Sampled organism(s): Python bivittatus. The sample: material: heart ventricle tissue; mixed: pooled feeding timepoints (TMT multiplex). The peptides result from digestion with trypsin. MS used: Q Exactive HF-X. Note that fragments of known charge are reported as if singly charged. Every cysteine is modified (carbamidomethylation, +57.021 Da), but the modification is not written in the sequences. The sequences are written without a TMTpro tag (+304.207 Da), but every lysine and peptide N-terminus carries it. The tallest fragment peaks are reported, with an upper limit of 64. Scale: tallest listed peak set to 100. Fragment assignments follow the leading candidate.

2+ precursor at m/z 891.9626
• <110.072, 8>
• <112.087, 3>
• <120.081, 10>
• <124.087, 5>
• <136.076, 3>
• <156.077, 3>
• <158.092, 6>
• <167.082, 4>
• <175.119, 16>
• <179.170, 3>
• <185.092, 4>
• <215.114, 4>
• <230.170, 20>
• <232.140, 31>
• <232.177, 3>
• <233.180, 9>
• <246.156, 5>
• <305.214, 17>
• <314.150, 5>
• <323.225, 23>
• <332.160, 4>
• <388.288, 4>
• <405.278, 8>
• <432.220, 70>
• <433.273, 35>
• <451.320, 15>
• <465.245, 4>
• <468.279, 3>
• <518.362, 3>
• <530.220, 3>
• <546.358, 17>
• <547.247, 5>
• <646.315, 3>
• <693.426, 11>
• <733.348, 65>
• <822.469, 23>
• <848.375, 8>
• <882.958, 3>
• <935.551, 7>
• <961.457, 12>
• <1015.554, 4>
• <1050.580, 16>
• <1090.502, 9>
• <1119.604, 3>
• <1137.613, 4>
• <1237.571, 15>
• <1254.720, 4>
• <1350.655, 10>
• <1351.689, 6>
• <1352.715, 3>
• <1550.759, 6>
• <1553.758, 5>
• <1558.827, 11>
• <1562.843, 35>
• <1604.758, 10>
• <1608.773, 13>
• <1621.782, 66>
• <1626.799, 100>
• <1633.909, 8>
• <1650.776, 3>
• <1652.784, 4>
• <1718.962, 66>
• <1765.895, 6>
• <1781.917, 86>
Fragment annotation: {"y1 +R": 175.12, "y2 +G": 232.14, "y4 +AE": 432.22, "y5 +D": 547.25, "y6 +V": 646.32, "y7 +S": 733.35, "y8 +D": 848.38, "y9 +I": 961.46, "y10 +E": 1090.50, "y11 +F": 1237.57, "y12 +L": 1350.66, "b1 +Q": 433.27, "b2 +L": 546.36, "b3 +F": 693.43, "b4 +E": 822.47, "b5 +I": 935.55, "b6 +D": 1050.58, "b7 +S": 1137.61, "y1-NH3": 158.09, "y2-NH3": 215.11, "y5-NH3": 530.22, "b7-H2O": 1119.60, "a1": 405.28, "a2": 518.36, "precursor-H2O²⁺": 882.96, "imm R-NH3": 112.09, "imm F": 120.08, "intact tag": 305.21}
Possible identities:
1. QLFEIDSVDAEGR (0.99)
Modifications: only the fixed ones
Chemical formula: C71[13C]7H124N18[15N]2O27
Calculated mass: 1781.9120 Da
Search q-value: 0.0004
Source protein: BAG family molecular chaperone regulator 5 (BAG5, A0A9F2N3A5)
Position in protein: 49-61
Protein's organism: Python bivittatus
Observed mass: 1781.911 Da